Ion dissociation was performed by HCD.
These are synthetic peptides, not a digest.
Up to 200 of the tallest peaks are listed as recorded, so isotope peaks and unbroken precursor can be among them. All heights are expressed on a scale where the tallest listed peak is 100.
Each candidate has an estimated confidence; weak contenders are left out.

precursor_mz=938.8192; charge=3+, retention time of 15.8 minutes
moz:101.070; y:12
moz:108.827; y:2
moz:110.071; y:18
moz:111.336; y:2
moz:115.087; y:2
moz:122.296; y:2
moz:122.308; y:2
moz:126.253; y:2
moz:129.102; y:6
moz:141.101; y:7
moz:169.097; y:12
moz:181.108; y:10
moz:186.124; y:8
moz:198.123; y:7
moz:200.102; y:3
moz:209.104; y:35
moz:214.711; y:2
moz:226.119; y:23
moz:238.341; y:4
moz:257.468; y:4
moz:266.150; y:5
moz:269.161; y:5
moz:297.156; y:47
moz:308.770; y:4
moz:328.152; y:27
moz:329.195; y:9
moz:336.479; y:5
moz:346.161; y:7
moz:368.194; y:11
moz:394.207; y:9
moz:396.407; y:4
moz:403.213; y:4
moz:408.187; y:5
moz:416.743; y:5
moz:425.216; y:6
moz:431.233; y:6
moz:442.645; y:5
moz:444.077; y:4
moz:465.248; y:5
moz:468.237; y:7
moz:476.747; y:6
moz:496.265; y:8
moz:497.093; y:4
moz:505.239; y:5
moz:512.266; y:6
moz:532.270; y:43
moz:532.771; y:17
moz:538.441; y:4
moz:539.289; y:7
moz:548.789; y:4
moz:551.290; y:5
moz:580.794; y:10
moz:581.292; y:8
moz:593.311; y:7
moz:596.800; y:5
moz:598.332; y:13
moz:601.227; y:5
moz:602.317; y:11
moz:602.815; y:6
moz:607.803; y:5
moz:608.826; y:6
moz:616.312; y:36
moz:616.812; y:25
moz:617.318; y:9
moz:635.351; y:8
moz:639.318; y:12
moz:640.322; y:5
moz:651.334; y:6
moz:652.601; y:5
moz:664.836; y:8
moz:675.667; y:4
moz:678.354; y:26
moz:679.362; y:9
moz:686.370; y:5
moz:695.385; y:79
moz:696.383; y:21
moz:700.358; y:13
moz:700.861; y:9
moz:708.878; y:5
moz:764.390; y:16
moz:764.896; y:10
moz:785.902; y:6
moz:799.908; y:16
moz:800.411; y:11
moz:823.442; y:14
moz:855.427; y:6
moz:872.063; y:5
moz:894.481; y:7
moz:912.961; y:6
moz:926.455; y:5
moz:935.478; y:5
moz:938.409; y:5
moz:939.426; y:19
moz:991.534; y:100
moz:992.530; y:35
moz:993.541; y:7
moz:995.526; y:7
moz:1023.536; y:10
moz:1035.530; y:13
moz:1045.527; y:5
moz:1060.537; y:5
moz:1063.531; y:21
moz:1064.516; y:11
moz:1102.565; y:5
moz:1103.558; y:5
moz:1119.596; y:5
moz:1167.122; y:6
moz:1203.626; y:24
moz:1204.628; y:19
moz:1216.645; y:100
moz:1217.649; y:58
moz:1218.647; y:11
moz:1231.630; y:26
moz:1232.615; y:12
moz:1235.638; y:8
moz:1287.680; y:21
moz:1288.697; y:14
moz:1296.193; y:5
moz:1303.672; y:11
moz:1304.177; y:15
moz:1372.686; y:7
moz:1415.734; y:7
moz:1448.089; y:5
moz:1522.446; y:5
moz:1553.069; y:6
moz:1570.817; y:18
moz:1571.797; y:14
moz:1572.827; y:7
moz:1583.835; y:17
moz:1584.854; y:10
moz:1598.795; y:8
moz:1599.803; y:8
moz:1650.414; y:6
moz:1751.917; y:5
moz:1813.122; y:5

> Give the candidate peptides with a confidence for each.
HAHHRPQAQPAPAQAPQPAQPPATGPR, 99%

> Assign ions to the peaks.
101.070 Imm-Q; 110.071 Imm-H; 141.101 int. PA-CO; 169.097 int. PA; 181.108 a2; 198.123 int. PQ-CO; 200.102 int. QA; 209.104 b2; 226.119 int. PQ; 266.150 int. PAP; 297.156 int. PQA; 328.152 b3-H2O; 329.195 y3; 346.161 b3; 368.194 int. AQPA; 394.207 int. QPAP; 425.216 int. PQAQ; 465.248 int. PAPAQ; 468.237 b8²⁺; 496.265 y10²⁺; 532.270 b9²⁺; 532.771 b9²⁺ iso1; 551.290 y11-H2O²⁺; 580.794 b10²⁺; 581.292 b10²⁺ iso1; 598.332 y6; 607.803 b11-NH3²⁺; 608.826 y12²⁺; 616.312 b11²⁺; 616.812 b11²⁺ iso1; 617.318 b11²⁺ iso2; 639.318 b5; 640.322 b5 iso1; 664.836 b12²⁺; 678.354 y7-NH3; 679.362 y7-NH3 iso1; 695.385 y7; 696.383 y7 iso1; 700.358 b13²⁺; 700.861 b13²⁺ iso1; 764.390 b14²⁺; 764.896 b14²⁺ iso1; 799.908 b15²⁺; 800.411 b15²⁺ iso1; 823.442 y8; 894.481 y9; 935.478 b8; 991.534 y10; 992.530 y10 iso1; 993.541 y10 iso2; 1035.530 a9; 1045.527 b9-H2O; 1060.537 b20²⁺; 1063.531 b9; 1102.565 y11-NH3; 1119.596 y11; 1203.626 a11; 1204.628 a11 iso1; 1216.645 y12; 1217.649 y12 iso1; 1218.647 y12 iso2; 1231.630 b11; 1287.680 y13; 1303.672 y25²⁺; 1304.177 y25²⁺ iso1; 1415.734 y14; 1570.817 a15; 1583.835 y16; 1598.795 b15; 1599.803 b15 iso1; 1751.917 y18

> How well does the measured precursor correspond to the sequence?
Compared with the calculated m/z (938.8184), the error amounts to +0.8 ppm.